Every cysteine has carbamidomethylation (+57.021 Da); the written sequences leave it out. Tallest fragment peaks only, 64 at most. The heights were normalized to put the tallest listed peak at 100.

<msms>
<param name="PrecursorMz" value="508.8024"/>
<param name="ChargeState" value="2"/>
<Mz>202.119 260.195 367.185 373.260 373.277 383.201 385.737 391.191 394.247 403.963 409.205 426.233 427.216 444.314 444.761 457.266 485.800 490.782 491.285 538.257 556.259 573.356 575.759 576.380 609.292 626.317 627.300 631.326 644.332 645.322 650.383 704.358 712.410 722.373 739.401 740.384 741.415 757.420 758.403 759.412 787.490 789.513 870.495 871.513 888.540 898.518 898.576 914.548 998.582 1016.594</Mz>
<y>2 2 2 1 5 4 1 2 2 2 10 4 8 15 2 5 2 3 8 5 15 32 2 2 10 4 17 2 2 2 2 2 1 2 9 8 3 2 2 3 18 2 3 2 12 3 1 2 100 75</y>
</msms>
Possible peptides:
#1 QTK[+86.0368]EALLK | probable
PTMs: hydroxyisobutyrylation on K3 | Formula: C45H81N11O15 | Explained intensity: 56% | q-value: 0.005 | Protein's organism: Mus musculus | Observed mass: 1015.590 Da | Order not fixed by the main ion series: none
Fragment matches: a2 at 202.119, y2 at 260.195, y3 at 373.277, y6-NH3(2+) at 385.737, y6(2+) at 394.247, b3-H2O at 426.233, b3-NH3 at 427.216, y4 at 444.314, b4-NH3 at 556.259, y5 at 573.356, b5-H2O at 626.317, b5-NH3 at 627.300, b5 at 644.332, b6-H2O at 739.401, b6-NH3 at 740.384, b6 at 757.420, y6 at 787.490, b7 at 870.495, y7-NH3 at 871.513, y7 at 888.540, prec at 1016.594

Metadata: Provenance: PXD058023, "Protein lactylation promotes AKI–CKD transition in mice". This one is from Mus musculus. Sample details: material: kidney. Digest: trypsin. Instrument of acquisition: timsTOF Pro. Processing: isotope clusters collapsed and converted to charge 1; other peaks left as measured.